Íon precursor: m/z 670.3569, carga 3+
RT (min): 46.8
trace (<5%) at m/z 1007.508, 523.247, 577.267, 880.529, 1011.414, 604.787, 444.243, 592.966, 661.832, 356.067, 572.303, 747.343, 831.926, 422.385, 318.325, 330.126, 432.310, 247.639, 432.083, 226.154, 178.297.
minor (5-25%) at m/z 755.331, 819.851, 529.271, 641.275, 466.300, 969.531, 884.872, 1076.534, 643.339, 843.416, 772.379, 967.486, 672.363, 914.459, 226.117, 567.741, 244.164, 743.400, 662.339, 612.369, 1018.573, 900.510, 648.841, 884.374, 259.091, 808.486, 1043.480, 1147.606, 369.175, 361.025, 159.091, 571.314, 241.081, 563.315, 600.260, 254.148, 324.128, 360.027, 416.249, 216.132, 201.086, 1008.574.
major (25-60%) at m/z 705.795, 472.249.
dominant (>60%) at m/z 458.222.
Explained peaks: no assignments
Peptide call: no reliable match

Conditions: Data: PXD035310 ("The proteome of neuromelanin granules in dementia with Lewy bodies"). This one is from Homo sapiens. Exploratory study of the proteome of neuromelanin granules and the surrounding substantia nigra tissue, isolated by laser microdissection from post-mortem brains of dementia with Lewy bodies cases and healthy controls. Global label-free data-dependent proteomics was validated by targeted parallel reaction monitoring. The proteins were cleaved with trypsin. Fragmentation by HCD; spectra measured on Orbitrap Fusion Lumos.